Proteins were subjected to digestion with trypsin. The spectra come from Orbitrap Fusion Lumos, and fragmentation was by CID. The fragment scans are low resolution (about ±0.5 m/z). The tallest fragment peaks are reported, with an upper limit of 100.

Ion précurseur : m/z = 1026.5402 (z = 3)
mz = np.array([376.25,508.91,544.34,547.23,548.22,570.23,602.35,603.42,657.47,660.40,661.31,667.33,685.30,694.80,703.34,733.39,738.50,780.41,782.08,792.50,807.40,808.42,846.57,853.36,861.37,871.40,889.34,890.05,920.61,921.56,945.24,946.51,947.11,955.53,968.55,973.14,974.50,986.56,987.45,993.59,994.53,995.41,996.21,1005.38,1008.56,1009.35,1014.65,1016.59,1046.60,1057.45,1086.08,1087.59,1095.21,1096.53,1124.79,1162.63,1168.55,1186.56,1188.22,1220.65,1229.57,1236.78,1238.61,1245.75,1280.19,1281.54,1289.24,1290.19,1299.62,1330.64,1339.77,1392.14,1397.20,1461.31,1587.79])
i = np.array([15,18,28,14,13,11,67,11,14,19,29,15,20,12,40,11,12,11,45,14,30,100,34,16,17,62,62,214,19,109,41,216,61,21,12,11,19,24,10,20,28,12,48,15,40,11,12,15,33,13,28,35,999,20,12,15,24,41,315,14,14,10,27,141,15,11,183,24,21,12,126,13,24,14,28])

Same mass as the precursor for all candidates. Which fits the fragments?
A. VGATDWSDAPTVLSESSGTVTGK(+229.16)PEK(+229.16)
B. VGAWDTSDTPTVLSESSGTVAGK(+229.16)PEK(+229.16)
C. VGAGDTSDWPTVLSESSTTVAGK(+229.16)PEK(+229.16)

C, that is, VGAGDTSDWPTVLSESSTTVAGK(+229.16)PEK(+229.16). Ion matches (b and y): 6 for A, 10 for B and 27 for C.

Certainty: 0.99
What each peak is:
ion	m/z
y_3	602.35
y_11^2+	782.08
y_12^2+	846.57
y_13^2+	890.05
y_16^2+	1046.60
y_17^2+	1095.21
y_18^2+	1188.22
y_19^2+	1245.75
y_20^2+	1289.24
y_21^2+	1339.77
y_22^2+	1397.20
b_8	703.34
b_9	889.34
b_10	986.56
b_12	1186.56
b_13	1299.62
b_23^2+	1238.61
y_17-H2O^2+	1086.08
b_9-H2O	871.40
b_12-H2O	1168.55
y_14^2+ or b_19^2+	946.51
y_3 13C	603.42
b_10 13C	987.45